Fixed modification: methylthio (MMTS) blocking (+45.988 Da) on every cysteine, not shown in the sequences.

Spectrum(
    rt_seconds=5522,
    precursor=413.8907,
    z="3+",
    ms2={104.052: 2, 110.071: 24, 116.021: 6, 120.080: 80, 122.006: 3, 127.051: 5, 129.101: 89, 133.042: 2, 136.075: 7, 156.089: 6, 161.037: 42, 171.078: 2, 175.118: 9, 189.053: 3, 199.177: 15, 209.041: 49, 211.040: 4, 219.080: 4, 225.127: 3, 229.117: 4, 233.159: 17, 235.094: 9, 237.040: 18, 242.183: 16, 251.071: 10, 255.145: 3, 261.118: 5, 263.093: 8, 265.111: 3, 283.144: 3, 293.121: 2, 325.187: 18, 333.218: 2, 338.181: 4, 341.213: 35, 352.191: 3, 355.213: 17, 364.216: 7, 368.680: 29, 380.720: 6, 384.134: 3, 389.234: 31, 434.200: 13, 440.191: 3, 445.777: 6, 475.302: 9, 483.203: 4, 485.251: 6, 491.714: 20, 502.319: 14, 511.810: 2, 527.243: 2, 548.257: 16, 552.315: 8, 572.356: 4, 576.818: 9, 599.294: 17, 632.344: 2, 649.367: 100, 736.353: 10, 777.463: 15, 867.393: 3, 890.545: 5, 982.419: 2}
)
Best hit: SCLLKPYLTR - near certain, 99%
Mods: only the fixed ones
Chemical formula: C55H94N14O14S2
Monoisotopic mass: 1238.6515 Da
Share of listed intensity explained: 34%
Peptide ends: one end was not made by the enzyme
Order not shown by the fragments: Y7-T9
Peak labels: 136.075 = imm(Y), 175.118 = y1, 209.041 = a2, 237.040 = b2, 325.187 = y5^2, 380.720 = y6-NH3^2, 389.234 = y6^2, 445.777 = y7^2, 502.319 = y8^2, 552.315 = y4, 576.818 = y9^2, 632.344 = y5-NH3, 649.367 = y5, 777.463 = y6, 890.545 = y7

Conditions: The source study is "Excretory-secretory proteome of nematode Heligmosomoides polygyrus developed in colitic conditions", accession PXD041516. Organism: Heligmosomoides polygyrus bakeri. The digest was prepared with trypsin. Spectra from LTQ Orbitrap Elite.